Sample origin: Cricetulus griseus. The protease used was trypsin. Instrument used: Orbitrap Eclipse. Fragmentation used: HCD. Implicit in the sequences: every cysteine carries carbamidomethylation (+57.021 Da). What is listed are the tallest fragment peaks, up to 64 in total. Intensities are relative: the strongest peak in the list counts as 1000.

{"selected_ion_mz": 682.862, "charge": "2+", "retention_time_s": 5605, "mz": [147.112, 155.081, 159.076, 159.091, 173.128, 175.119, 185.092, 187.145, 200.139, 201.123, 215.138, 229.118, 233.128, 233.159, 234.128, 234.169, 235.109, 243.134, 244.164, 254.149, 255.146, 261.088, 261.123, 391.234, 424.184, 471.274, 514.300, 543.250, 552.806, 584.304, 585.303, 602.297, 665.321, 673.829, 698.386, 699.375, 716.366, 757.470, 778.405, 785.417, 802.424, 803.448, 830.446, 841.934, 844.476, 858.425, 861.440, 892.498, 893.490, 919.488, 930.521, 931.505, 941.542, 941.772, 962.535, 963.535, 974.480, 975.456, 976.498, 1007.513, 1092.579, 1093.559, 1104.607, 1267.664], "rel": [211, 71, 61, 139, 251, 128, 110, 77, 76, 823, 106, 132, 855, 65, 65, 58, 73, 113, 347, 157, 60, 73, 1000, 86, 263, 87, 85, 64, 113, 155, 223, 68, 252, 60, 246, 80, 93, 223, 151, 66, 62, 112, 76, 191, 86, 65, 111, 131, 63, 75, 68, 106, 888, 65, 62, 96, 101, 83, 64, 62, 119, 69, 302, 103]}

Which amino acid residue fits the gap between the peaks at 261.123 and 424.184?
The observed gap, 163.061, agrees with the residue mass of tyrosine (Y), 163.063.

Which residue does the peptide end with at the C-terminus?
Lysine, symbol K.

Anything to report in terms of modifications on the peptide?
Negative.

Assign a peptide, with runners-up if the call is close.
PYYPSPGVLFPK [0.99]

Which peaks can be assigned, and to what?
147.112  y1
155.081  internal PG
185.092  internal PS
233.128  a2
244.164  y2
254.149  internal PGV
261.123  b2
391.234  y3
424.184  b3
471.274  y9^2
514.300  internal PGVLF
552.806  y10^2
844.476  y8
941.542  y9
974.480  b9
1104.607  y10
1267.664  y11

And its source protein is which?
Heterochromatin protein 1-binding protein 3 (Hp1bp3, G3I486), residues 413 to 424.

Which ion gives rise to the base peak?
m/z 261.123 is labelled b2, which refers to the first 2 residues (PY), charge 1+.

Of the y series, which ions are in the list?
y1, y2, y3, y8, y9, y10 and y11.

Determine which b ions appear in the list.
b2, b3 and b9.